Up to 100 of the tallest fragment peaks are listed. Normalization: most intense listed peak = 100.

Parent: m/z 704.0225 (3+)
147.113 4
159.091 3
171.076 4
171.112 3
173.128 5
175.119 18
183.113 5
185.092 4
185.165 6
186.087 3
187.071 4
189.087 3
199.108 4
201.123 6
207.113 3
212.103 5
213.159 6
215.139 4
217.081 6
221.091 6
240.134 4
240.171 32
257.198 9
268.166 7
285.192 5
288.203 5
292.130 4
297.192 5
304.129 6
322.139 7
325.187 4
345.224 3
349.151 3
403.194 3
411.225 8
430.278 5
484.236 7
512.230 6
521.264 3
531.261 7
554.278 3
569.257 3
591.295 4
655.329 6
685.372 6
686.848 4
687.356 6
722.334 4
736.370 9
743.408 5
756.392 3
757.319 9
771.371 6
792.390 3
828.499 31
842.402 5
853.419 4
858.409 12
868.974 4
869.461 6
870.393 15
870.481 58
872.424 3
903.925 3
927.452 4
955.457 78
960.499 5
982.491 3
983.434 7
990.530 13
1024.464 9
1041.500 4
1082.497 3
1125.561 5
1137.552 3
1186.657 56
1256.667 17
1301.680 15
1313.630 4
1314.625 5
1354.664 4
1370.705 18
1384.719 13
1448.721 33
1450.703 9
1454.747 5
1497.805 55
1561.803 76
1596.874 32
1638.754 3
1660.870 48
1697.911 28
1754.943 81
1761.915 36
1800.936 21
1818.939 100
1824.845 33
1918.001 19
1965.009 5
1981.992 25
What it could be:
  GAYGTVIM[Oxidation]DSRDPSTLLAAR (99%)
Molecular formula: C89H148N26O31S
Monoisotopic mass: 2109.0525 Da
Intensity explained: 54%
Bonds covered: 11 of 19
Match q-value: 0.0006
Observed mass: 2109.046 Da
Fragment assignments:
y1 175.119
y4 430.278
y8 828.499
y11 1186.657
y12 1301.680
y13 1448.721
y14 1561.803
y15 1660.870
y16 1761.915
y17 1818.939
y18 1981.992
b3 292.130
b4 349.151
y13-CH4SO 1384.719
y14-CH4SO 1497.805
y15-CH4SO 1596.874
y16-CH4SO 1697.911
y17-CH4SO 1754.943
y17-H2O 1800.936
y18-CH4SO 1918.001
b6-H2O 531.261
int(YGT-H2O) 304.129
int(YGT) 322.139

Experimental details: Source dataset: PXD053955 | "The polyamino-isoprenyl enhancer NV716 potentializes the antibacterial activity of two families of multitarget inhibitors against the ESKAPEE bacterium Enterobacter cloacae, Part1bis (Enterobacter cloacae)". Sample from Enterobacter cloacae. Sample conditions: strain: ATCC 23355; material: cell lysate; extract: streptavidin enrichment of click-labelled proteins. The peptides result from digestion with trypsin. Instrument for these spectra: Q Exactive Plus. Peaks come from MaxQuant's processed lists, in which most multiply charged fragments are given as 1+.